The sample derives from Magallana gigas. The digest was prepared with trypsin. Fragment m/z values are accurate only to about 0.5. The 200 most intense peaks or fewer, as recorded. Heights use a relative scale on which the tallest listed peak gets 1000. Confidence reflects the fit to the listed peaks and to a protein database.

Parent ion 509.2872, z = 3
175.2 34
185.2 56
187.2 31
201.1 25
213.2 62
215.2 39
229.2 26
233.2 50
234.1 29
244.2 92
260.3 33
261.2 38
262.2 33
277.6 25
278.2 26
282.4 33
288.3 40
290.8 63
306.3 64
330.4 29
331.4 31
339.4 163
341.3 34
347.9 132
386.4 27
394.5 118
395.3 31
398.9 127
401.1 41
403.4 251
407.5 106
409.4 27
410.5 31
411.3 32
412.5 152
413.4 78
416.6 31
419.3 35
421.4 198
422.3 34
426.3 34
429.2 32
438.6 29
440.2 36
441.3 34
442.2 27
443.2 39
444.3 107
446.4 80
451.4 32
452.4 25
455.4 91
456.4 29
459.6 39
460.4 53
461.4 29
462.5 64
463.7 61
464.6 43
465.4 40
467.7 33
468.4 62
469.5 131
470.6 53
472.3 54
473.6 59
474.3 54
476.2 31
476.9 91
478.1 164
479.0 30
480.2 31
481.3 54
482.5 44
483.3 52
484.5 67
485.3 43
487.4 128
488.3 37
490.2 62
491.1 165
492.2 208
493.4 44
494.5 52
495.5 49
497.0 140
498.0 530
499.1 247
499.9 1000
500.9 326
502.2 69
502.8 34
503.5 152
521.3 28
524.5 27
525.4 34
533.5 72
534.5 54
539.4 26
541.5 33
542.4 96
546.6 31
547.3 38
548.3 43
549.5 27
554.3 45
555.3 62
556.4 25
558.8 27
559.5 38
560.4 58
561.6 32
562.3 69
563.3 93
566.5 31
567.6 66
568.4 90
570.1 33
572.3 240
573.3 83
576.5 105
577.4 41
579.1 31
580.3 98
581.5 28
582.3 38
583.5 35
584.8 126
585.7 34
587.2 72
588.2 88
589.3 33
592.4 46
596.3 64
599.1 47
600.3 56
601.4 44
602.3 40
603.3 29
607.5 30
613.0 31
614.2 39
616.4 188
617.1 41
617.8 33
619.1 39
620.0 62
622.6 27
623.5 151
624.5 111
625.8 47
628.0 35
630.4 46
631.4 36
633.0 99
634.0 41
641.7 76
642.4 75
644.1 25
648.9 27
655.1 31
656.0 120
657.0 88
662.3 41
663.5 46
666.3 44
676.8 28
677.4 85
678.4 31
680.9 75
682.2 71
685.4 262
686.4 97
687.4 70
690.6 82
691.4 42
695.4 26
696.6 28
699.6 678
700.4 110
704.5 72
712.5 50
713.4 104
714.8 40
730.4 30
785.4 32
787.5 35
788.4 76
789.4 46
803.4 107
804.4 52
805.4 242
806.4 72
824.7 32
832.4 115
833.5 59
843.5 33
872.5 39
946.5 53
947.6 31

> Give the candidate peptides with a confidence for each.
KSNIHNFIQSLPK, probability 99%

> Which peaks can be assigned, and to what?
| m/z | ion |
|---|---|
| 244.2 | y2 |
| 347.9 | b6^2 |
| 421.4 | b7^2 |
| 443.2 | b4 |
| 444.3 | y4 |
| 478.1 | b8^2 |
| 503.5 | precursor-18^3 |
| 563.3 | b5-17 |
| 572.3 | y5 |
| 573.3 | y5 isotope |
| 576.5 | b10-18^2 |
| 580.3 | b5 |
| 581.5 | b5 isotope |
| 633.0 | b11-18^2 |
| 656.0 | y11^2 |
| 685.4 | y6 |
| 686.4 | y6 isotope |
| 690.6 | b12^2 or y12-18^2 |
| 699.6 | y12^2 |
| 832.4 | y7 |
| 833.5 | y7 isotope |

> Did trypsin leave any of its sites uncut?
Yes, 1: after K1.